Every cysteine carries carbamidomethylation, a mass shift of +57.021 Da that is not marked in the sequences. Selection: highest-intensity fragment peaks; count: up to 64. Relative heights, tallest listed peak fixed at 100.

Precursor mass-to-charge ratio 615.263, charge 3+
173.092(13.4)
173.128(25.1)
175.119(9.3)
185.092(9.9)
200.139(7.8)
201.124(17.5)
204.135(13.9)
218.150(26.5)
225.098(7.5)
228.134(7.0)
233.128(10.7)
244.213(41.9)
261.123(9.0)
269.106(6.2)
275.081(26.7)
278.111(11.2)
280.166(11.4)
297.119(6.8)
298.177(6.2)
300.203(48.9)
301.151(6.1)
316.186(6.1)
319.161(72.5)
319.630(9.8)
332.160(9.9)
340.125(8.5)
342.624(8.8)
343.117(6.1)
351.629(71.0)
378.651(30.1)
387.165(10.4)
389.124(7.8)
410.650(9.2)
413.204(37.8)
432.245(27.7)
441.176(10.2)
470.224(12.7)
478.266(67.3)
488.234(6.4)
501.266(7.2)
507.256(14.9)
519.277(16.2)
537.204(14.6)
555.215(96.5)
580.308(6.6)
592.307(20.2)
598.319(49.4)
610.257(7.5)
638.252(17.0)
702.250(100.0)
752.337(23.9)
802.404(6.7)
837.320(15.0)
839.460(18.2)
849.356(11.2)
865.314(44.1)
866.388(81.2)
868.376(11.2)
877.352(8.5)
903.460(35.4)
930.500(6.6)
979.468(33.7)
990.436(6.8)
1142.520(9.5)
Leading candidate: HSDTNM(+15.99)YLNCNPYAK
Confidence: 0.99
PTMs: oxidation on M6
Chemical formula: C77H114N22O27S2
Observed mass: 1842.767 Da
Stretches of unproven order: H1-S2, P12-Y13, A14-K15
Interpreted peaks: 200.139 -> y2-H2O, 201.124 -> y2-NH3, 218.150 -> y2, 225.098 -> b2, 228.134 -> int. LN, 233.128 -> int. PY-CO, 261.123 -> int. PY, 269.106 -> b5-H2O++, 275.081 -> int. NC, 278.111 -> b5++, 332.160 -> int. PYA, 340.125 -> b3, 342.624 -> b6-H2O++, 343.117 -> b6-NH3++, 351.629 -> b6++, 389.124 -> int. NCN, 441.176 -> b4, 478.266 -> y4, 537.204 -> b5-H2O, 555.215 -> b5, 592.307 -> y5, 638.252 -> b6-CH4SO, 702.250 -> b6, 752.337 -> y6, 837.320 -> a7, 849.356 -> y7-NH3, 865.314 -> b7, 866.388 -> y7, 979.468 -> y8, 1142.520 -> y9

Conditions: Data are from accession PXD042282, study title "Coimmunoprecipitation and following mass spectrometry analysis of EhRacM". Species sampled: Entamoeba histolytica HM-1:IMSS. Recorded for this sample: strain: HM-1:IMSS; material: trophozoites; genotype: HA-EhRacM overexpression; treatment: DSP crosslinking; medium: BIS medium; extract: anti-HA co-immunoprecipitation eluate. The sample was digested using trypsin. Measurements were performed with Orbitrap Fusion Lumos as the instrument.